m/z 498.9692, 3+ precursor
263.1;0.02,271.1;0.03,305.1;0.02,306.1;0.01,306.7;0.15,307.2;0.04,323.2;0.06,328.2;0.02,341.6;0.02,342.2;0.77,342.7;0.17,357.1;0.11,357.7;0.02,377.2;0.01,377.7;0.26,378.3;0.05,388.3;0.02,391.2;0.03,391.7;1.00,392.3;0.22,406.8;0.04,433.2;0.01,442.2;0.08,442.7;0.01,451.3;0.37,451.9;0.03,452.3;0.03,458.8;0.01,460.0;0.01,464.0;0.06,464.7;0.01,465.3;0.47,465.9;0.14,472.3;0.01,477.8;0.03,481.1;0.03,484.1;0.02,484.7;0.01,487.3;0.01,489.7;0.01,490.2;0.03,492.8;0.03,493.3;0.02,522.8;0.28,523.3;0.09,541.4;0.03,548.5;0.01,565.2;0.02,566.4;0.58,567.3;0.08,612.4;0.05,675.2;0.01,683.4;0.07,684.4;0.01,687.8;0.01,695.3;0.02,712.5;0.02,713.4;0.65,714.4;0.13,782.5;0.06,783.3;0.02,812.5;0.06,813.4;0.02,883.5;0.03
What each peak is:
451.3	y1
566.4	y2
713.4	y3
357.1	y3^2+
812.5	y4
406.8	y4^2+
883.5	y5
477.8	y6^2+
541.4	b2
271.1	b2^2+
612.4	b3
306.7	b3^2+
683.4	b4
342.2	b4^2+
782.5	b5
391.7	b5^2+
465.3	b6^2+
522.8	b7^2+
695.3	y3-H2O
567.3	y2 isotope
684.4	b4 isotope
714.4	y3 isotope
783.3	b5 isotope
813.4	y4 isotope
Proposed peptide: (+304.21)-HVAAVFDK(+304.21) 0.99
Calculated monoisotopic mass: 1493.8851 Da
Precursor error: +0.4 ppm
Bond coverage: 6 of 7
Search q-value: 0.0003
Protein: Putative two-component system response regulator (KY5_7698c, A0A291QMH9)
Residues: 199-206
Protein's organism: Streptomyces formicae
Neutral mass: 1493.886 Da
Order taken from the database: H1-V2

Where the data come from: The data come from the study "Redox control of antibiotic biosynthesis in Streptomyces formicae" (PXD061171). The material is from Streptomyces formicae. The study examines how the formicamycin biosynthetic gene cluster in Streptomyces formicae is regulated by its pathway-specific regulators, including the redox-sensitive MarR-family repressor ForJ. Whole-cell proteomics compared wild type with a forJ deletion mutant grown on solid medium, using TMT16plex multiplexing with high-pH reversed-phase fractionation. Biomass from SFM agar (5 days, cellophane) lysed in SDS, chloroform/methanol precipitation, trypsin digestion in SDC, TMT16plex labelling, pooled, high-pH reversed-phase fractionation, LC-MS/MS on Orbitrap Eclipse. Digest: trypsin. Which instrument and fragmentation? Orbitrap Eclipse and CID. Fragment tolerance: 0.5 m/z.